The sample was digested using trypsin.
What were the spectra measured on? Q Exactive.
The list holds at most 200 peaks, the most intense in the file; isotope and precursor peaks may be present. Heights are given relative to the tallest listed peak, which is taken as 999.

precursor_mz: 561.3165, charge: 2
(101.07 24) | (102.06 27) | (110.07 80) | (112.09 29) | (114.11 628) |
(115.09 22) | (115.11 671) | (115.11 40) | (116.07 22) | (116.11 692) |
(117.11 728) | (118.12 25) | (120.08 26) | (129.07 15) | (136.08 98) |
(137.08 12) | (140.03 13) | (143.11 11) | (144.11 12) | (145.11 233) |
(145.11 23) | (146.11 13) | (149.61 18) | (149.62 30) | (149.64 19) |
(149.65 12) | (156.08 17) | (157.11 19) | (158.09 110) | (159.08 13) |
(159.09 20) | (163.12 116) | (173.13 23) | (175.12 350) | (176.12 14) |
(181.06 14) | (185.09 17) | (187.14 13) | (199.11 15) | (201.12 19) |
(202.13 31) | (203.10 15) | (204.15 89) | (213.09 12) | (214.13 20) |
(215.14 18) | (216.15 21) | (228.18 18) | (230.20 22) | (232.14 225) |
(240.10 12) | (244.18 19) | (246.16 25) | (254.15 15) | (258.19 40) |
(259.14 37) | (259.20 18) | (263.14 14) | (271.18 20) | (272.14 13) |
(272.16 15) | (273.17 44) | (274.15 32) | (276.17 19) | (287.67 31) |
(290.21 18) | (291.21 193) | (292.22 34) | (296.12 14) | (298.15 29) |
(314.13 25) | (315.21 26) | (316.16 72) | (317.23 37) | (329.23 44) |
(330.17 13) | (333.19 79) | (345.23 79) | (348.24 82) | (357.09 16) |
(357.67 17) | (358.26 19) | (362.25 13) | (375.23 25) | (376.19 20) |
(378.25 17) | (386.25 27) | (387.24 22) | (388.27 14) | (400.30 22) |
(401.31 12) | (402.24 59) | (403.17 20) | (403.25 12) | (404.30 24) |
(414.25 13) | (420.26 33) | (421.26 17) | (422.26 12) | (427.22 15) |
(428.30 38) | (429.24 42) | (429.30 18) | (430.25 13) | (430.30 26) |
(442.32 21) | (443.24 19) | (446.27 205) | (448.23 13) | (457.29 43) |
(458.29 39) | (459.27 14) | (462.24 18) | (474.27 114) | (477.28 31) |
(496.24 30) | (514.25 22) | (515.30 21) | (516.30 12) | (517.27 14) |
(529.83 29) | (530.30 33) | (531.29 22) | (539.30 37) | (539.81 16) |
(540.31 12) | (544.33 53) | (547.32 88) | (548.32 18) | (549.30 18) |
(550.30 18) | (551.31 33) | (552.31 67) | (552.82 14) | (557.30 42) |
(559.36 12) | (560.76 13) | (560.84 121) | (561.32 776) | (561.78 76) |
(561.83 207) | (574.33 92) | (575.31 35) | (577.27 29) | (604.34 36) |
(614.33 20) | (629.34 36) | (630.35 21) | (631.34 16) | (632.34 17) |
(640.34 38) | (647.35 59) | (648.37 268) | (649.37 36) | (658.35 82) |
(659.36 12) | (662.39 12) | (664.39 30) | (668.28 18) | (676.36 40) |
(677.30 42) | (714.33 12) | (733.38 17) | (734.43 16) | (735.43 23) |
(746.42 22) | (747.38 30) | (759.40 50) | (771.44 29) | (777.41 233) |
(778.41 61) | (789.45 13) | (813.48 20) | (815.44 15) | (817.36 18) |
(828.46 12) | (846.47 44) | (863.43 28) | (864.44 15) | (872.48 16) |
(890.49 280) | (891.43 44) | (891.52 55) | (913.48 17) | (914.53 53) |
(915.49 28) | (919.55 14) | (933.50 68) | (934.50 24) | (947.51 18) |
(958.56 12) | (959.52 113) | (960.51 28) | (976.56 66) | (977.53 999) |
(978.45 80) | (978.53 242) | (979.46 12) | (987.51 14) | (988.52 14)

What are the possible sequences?
(+144.10)-SIETTLGTR - 99%

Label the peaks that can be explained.
102.06 Imm-E; 112.09 Imm-R-NH3; 114.11 reporter; 115.11 reporter; 115.11 reporter; 116.11 reporter; 117.11 reporter; 118.12 reporter iso1; 145.11 cleaved tag; 146.11 cleaved tag iso1; 157.11 y1-H2O; 158.09 y1-NH3; 159.08 int GT; 175.12 y1; 176.12 y1 iso1; 185.09 int TT-H2O; 187.14 int TL-CO; 203.10 int TT; 204.15 a1; 215.14 int TL; 232.14 b1; 254.15 int TLG-H2O; 259.14 y2-NH3; 272.16 int TLG; 276.17 y2; 316.16 y3-NH3; 317.23 a2; 333.19 y3; 345.23 b2; 429.24 y4-NH3; 430.25 y4-NH3 iso1; 446.27 y4; 474.27 b3; 530.30 y5-NH3; 547.32 y5; 548.32 y5 iso1; 552.31 prec-H2O++; 552.82 prec-H2O++ iso1; 557.30 b4-H2O; 561.32 prec++; 575.31 b4; 630.35 y6-H2O; 631.34 y6-NH3; 648.37 y6; 649.37 y6 iso1; 658.35 b5-H2O; 659.36 b5-H2O iso1; 676.36 b5; 759.40 y7-H2O; 771.44 b6-H2O; 777.41 y7; 778.41 y7 iso1; 789.45 b6; 828.46 b7-H2O; 846.47 b7; 872.48 y8-H2O; 890.49 y8; 947.51 b8

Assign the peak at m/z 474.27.
At m/z 474.27 the ion is b3, which denotes the first 3 residues (SIE), charge 1+.